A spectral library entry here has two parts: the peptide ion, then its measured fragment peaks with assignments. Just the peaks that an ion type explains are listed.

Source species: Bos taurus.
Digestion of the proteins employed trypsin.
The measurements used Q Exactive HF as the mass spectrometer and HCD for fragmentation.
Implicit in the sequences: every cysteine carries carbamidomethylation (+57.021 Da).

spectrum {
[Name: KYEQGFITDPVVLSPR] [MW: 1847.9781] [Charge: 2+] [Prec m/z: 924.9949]
#mass | norm. int. | Ion
169.134 | 13 | int(PV-CO)
175.120 | 19 | y1
197.129 | 13 | int(PV)
272.171 | 27 | y2
292.164 | 13 | b2
472.296 | 12 | y4
767.475 | 100 | y7
866.448 | 17 | b7
882.501 | 15 | y8
983.553 | 41 | y9
1082.513 | 34 | b9
1096.625 | 29 | y10
1243.721 | 18 | y11
1300.715 | 28 | y12
1428.774 | 13 | y13
}
Estimated confidence: 0.99

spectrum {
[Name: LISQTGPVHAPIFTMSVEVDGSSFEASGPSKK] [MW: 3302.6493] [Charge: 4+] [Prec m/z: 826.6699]
#mass | norm. int. | Ion
147.113 | 6 | y1
199.180 | 100 | a2
201.123 | 7 | int(IS)
216.099 | 8 | int(SQ)
227.175 | 35 | b2
233.165 | 24 | int(IF-CO)
261.159 | 14 | int(IF)
316.151 | 6 | int(SVE)
516.315 | 6 | y5
591.296 | 7 | y12^2+
603.346 | 8 | y6
674.382 | 8 | y7
803.423 | 7 | y8
855.911 | 6 | y17^2+
921.447 | 7 | y18^2+
950.490 | 6 | y9
971.965 | 5 | y19^2+
1026.507 | 8 | y30^3+
1037.516 | 7 | y10
1045.483 | 5 | y20^2+
1150.548 | 6 | y22^2+
1181.573 | 20 | y12
1296.606 | 25 | y13
1395.655 | 15 | y14
1524.716 | 13 | y15
}
Estimated confidence: 0.99

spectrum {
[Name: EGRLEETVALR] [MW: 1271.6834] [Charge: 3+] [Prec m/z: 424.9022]
#mass | norm. int. | Ion
158.093 | 13 | y1-NH3
173.129 | 13 | int(TV-CO)
175.119 | 61 | y1
201.124 | 15 | int(TV)
288.203 | 21 | y2
325.163 | 10 | b3-H2O
359.240 | 100 | y3
438.245 | 22 | b4-H2O
458.309 | 44 | y4
559.355 | 25 | y5
567.287 | 23 | b5-H2O
585.300 | 10 | b5
696.326 | 16 | b6-H2O
714.340 | 15 | b6
797.375 | 12 | b7-H2O
}
Estimated confidence: 0.99

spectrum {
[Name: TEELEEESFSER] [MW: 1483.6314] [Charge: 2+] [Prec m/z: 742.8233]
#mass | norm. int. | Ion
175.119 | 21 | y1
203.103 | 65 | a2
231.098 | 100 | b2
360.141 | 82 | b3
391.190 | 31 | y3
625.303 | 24 | y5
754.333 | 48 | y6
883.374 | 41 | y7
1012.416 | 78 | y8
1125.497 | 40 | y9
1254.550 | 30 | y10
}
Estimated confidence: 0.99

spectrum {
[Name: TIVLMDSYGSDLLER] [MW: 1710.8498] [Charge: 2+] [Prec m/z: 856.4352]
#mass | norm. int. | Ion
175.119 | 20 | y1
185.165 | 20 | int(IV-CO)
187.144 | 72 | a2
213.159 | 24 | int(IV)
215.139 | 100 | b2
314.208 | 58 | b3
427.292 | 16 | b4
530.331 | 16 | y4
789.408 | 27 | y7
952.465 | 20 | y8
1039.514 | 20 | y9
1154.520 | 38 | y10
1285.555 | 30 | y11
1398.642 | 21 | y12
1399.650 | 23 | y12 M+1
}
Estimated confidence: 0.99